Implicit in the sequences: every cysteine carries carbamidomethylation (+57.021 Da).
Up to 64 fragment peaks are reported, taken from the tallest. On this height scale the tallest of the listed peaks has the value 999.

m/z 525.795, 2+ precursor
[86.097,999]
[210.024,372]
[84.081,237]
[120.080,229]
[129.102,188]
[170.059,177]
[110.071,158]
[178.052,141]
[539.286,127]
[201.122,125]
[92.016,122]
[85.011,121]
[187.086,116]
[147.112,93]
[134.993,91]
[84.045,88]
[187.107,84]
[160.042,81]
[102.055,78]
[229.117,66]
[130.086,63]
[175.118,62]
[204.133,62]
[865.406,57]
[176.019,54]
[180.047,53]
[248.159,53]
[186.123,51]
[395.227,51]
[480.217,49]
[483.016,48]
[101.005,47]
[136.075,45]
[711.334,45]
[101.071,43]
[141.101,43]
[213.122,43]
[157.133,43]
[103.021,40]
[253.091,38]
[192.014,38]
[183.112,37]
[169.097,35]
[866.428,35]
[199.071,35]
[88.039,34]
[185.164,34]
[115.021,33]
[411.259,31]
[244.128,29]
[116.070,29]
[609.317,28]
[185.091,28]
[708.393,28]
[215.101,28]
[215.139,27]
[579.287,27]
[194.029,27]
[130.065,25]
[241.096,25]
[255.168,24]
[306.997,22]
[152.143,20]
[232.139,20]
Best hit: QTLVDVFTK
P(correct): 65%
Alternatives: none of these (confidence 35%)
Neutral mass: 1049.575 Da
Identified fragments: 147.112 y1, 248.159 y2, 395.227 y3, 609.317 y5, 708.393 y6, 129.102 y1-H2O, 130.086 y1-NH3, 101.071 a1, 84.045 immonium Q-NH3, 84.081 immonium K-NH3, 86.097 immonium L/I, 88.039 immonium D, 120.080 immonium F

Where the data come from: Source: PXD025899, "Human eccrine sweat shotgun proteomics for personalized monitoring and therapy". Material from Homo sapiens was analysed. Sample details: material: eccrine sweat; clinical group: healthy. The peptides come from proteins digested with trypsin. What were the spectra measured on? Q Exactive Plus. Where isotope peaks gave a fragment's charge, it was converted to its singly charged m/z.